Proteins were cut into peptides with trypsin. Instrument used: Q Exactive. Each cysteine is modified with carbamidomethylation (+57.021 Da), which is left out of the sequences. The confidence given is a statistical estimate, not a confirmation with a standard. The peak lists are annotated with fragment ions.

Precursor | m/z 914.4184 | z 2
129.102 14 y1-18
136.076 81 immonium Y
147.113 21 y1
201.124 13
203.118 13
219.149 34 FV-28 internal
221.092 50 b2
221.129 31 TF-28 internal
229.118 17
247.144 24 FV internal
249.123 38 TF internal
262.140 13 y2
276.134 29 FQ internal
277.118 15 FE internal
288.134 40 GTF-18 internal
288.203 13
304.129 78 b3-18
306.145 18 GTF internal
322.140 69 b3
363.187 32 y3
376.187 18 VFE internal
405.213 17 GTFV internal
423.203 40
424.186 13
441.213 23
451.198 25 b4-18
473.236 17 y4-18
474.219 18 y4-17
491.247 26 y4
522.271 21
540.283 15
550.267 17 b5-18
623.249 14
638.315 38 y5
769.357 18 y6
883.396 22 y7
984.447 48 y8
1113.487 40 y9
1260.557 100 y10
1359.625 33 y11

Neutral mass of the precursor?
Taking the proton mass 1.00728 off the m/z and then multiplying by 2 gives 1826.822 Da.

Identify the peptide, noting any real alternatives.
YGTFVFETNMFQTDK 99%

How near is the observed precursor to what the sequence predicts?
m/z calculated: 914.4165. Resulting error: +2.0 ppm.

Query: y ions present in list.
y1, y2, y3, y4, y5, y6, y7, y8, y9, y10 and y11.

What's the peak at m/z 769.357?
That peak, m/z 769.357, is y6: the last 6 residues (MFQTDK), charge 1+.

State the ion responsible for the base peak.
Ion: y10. m/z: 1260.557. Corresponds to the last 10 residues (FETNMFQTDK), charge 1+.